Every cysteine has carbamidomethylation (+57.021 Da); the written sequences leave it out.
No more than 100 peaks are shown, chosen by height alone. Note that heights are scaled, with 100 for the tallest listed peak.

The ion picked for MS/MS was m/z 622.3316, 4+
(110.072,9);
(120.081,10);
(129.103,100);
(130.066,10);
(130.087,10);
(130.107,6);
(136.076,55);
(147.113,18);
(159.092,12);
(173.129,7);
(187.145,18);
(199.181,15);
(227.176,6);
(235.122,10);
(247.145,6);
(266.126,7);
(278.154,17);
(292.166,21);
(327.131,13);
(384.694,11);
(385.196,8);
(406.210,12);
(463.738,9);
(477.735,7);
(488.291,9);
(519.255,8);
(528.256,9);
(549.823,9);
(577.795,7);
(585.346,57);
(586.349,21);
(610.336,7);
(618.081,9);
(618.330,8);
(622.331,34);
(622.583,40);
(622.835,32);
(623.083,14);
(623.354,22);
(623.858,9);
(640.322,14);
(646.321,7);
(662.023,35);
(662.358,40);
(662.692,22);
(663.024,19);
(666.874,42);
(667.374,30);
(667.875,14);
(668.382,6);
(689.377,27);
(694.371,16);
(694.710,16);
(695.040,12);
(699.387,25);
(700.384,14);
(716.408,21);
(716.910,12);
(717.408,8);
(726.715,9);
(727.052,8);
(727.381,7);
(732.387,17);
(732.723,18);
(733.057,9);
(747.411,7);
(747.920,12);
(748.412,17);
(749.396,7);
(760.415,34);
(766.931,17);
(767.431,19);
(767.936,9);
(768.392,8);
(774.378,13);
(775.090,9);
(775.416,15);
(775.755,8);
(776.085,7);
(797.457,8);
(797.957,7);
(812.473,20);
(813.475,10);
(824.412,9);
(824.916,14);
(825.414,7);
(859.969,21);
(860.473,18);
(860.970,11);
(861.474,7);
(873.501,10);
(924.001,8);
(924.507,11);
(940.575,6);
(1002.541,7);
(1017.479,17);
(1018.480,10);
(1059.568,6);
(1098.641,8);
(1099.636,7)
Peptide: YKNPHQWTVSFGTKINPPLMK
ID confidence: 0.99
Not ruled out: nothing close
Molecular formula: C116H176N30O29S
Monoisotopic mass: 2485.2940 Da
Bond coverage: 17 of 20
Protein: Transmembrane protease serine 11A (TMPRSS11A, Q6ZMR5)
Residues: 232-252
Taxon: Homo sapiens
Order taken from the database: S10-F11, G12-T13, P18-L19
Peak assignments: 110.07: immonium H; 120.08: immonium F; 129.10: y1-H2O; 130.09: y1-NH3; 130.11: y1-H2O M+1; 136.08: immonium Y; 147.11: y1; 159.09: immonium W; 235.12: PH internal; 266.13: HQ internal; 278.15: y2; 292.17: b2; 384.69: b6++; 385.20: b6++ M+1; 406.21: b3; 477.74: b7++; 488.29: y4; 519.26: b8-H2O++; 528.26: b8++; 549.82: y10++; 577.80: b9++; 585.35: y5; 586.35: y5 M+1; 618.08: p-NH3++++; 618.33: p-NH3++++ M+1; 622.33: p++++; 622.58: p++++ M+1; 622.84: p++++ M+2; 623.08: p++++ M+3; 640.32: b5; 662.02: y17+++; 662.36: y17+++ M+1; 662.69: y17+++ M+2; 663.02: y17+++ M+3; 666.87: y12++; 667.37: y12++ M+1; 667.88: y12++ M+2; 668.38: y12++ M+3; 694.37: y18+++; 694.71: y18+++ M+1; 695.04: y18+++ M+2; 699.39: y6; 716.41: y13++; 716.91: y13++ M+1; 717.41: y13++ M+2; 732.39: y19+++; 732.72: y19+++ M+1; 733.06: y19+++ M+2; 766.93: y14++; 767.43: y14++ M+1; 767.94: y14++ M+2; 775.09: y20+++; 812.47: y7; 813.48: y7 M+1; 859.97: y15++; 860.47: y15++ M+1; 860.97: y15++ M+2; 861.47: y15++ M+3; 924.00: y16++; 924.51: y16++ M+1; 940.58: y8; 1098.64: y10; 1099.64: y10 M+1

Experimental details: The sample derives from Homo sapiens. Digestion protease: trypsin. Peptides were fragmented with HCD.